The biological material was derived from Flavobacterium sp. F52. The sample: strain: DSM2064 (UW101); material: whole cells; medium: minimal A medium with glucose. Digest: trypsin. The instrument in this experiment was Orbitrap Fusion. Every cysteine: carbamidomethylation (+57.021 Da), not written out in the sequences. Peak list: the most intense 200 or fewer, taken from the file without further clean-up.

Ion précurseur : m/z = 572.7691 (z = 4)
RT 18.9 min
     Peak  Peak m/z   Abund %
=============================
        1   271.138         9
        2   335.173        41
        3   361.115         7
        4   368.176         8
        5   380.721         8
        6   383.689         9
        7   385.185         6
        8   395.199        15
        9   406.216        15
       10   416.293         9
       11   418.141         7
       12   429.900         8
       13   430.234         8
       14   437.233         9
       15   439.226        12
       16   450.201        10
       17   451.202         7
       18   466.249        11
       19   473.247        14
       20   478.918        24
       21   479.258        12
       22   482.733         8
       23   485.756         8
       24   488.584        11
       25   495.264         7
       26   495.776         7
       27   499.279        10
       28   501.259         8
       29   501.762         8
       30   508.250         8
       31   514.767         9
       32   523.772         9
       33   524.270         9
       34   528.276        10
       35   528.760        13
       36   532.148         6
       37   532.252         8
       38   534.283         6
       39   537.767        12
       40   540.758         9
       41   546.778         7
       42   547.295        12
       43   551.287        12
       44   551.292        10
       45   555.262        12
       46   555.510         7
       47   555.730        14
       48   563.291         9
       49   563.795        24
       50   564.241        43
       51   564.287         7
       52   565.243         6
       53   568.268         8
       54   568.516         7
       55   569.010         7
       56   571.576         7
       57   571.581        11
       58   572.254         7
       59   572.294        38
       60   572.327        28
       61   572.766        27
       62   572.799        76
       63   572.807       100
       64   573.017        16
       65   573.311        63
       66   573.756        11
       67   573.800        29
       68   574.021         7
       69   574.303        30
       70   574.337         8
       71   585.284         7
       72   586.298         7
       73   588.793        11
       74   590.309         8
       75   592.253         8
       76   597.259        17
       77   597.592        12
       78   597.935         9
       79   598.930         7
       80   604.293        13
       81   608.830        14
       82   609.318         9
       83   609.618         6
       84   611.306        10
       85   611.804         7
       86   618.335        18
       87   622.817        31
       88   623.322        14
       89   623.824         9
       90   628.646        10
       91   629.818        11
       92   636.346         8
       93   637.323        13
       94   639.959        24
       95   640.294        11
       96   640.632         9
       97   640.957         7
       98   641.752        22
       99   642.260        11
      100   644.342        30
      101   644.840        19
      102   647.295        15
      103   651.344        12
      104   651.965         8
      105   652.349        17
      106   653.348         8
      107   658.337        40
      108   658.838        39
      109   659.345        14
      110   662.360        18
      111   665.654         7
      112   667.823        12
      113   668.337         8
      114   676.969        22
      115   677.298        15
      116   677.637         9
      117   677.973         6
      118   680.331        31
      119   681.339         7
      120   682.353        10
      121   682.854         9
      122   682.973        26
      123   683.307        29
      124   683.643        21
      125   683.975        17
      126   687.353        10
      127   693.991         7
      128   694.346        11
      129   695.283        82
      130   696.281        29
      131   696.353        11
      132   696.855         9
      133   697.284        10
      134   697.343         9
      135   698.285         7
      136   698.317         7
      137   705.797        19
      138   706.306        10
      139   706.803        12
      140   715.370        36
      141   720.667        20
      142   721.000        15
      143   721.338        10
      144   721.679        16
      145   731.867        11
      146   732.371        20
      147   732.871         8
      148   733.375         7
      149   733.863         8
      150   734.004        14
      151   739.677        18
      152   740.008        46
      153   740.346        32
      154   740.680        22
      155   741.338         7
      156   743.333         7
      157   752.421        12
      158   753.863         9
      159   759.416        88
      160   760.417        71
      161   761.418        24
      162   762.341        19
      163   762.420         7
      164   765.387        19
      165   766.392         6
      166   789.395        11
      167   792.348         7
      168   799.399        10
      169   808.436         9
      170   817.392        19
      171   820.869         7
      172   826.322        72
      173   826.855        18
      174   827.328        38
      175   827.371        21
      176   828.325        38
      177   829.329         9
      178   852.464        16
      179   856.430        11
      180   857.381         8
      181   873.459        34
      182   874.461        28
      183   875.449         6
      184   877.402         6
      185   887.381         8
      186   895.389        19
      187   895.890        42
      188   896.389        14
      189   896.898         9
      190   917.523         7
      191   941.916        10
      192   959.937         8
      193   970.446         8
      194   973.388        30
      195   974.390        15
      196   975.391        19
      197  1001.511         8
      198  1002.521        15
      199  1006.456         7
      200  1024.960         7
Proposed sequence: AGIEKHELKGDHFMMNDGMK (prob. 0.99)
Modified residues: none
Chemical formula: C97H154N28O30S3
Explained intensity: 35%
Neutral mass: 2287.047 Da
Fragment assignments: y3 335.173, internal-MND 361.115, internal-EKH 395.199, b12(3+) 439.226, y4 450.201, b9-NH3(2+) 495.264, b5 499.279, y9(2+) 555.730, y5 564.241, y5+i 565.243, precursor-H2O(4+) 568.268, precursor-NH3(4+) 568.516, precursor(4+) 572.766, precursor(4+)+i 573.017, y15(3+) 597.259, y15(3+)+i 597.592, b6-H2O 618.335, b6 636.346, y16(3+) 639.959, y16(3+)+i 640.294, y16(3+)+2i 640.632, y11(2+) 641.752, b17(3+) 651.965, b12(2+) 658.337, b12(2+)+i 658.838, b12(2+)+2i 659.345, y17(3+) 682.973, y17(3+)+i 683.307, y17(3+)+2i 683.643, y17(3+)+3i 683.975, y6 695.283, y6+i 696.281, y6+2i 697.284, y6+3i 698.285, y12(2+) 705.797, y18(3+) 720.667, y18(3+)+i 721.000, y18(3+)+2i 721.338, b13(2+) 731.867, y19(3+) 739.677, y19(3+)+i 740.008, y19(3+)+2i 740.346, y19(3+)+3i 740.680, y13(2+) 762.341, b7 765.387, b7+i 766.392, y7 826.322, y14(2+) 826.855, y7+i 827.328, y7+2i 828.325, y7+3i 829.329, y15(2+) 895.389, y8 973.388, y8+i 974.390